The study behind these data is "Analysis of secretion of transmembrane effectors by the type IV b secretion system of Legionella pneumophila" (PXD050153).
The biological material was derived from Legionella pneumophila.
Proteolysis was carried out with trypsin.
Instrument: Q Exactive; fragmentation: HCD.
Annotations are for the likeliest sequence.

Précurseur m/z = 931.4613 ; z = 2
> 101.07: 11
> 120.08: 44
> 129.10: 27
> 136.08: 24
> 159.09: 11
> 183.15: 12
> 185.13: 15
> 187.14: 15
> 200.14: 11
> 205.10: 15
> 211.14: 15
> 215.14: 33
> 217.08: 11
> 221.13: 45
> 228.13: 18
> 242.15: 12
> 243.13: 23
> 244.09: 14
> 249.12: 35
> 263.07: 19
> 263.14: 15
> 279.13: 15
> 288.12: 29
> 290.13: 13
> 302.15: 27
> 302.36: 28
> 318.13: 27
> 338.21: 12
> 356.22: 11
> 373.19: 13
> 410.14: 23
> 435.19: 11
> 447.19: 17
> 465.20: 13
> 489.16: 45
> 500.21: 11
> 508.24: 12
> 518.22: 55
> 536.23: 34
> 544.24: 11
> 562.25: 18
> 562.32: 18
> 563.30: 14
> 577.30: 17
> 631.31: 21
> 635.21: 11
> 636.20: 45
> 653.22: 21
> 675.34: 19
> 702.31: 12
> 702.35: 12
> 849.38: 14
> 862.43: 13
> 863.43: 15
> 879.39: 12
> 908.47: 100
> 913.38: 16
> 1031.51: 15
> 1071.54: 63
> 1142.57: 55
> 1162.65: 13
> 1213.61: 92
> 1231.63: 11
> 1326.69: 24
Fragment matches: y5 (563.30), y8 (908.47), y9 (1071.54), y10 (1142.57), y11 (1213.61), y12 (1326.69), b2 (249.12), b4 (465.20), b5 (536.23), y1-H2O (129.10), b4-H2O (447.19), b5-H2O (518.22), b6-H2O (631.31), b7-H2O (702.35), a2 (221.13), a5 (508.24), internal AI (185.13), internal EI-CO (215.14), internal TD (217.08), internal EI (243.13), internal TDA (288.12), internal FTDA (435.19), internal PTFSE (562.25), internal PTFSEI (675.34), imm F (120.08), imm Y (136.08)
Leading candidate: TFTDAIAAYPTFSEISK
Chance of being right: 0.99
Mods: none
Formula: C86H128N18O28
Theoretical neutral mass: 1860.9145 Da
Bond coverage: 8 of 16
Taxon: Legionella pneumophila
Neutral mass: 1860.908 Da
Stretches of unproven order: T1-F2, T3-D4, P10-F12, S13-K17